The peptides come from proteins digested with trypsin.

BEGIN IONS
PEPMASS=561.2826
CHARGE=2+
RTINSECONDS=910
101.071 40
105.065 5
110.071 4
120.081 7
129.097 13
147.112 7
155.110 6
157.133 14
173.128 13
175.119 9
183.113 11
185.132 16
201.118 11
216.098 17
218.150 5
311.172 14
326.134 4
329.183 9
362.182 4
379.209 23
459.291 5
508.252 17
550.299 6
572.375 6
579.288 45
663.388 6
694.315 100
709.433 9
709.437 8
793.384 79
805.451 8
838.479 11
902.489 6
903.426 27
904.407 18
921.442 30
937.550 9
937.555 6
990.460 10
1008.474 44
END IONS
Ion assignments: 175.119: y1 | 379.209: y3 | 508.252: y4 | 579.288: y5 | 694.315: y6 | 793.384: y7 | 921.442: y8 | 1008.474: y9 | 329.183: b3 | 362.182: y3-NH3 | 903.426: y8-H2O | 904.407: y8-NH3 | 990.460: y9-H2O | 183.113: b2-H2O | 311.172: b3-H2O | 173.128: a2 | 216.098: int. SQ | 101.071: imm(Q) | 120.081: imm(F)
Ranked matches:
  LSQVDAEGFR (99%)
PTMs: none
Elemental formula: C48H76N14O17
Monoisotopic mass: 1120.5513 Da
Mass error: -0.6 ppm
Intensity explained: 76%
Cleavages seen: 8 of 9
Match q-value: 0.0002
Neutral mass: 1120.551 Da
Order not shown by the fragments: G8-F9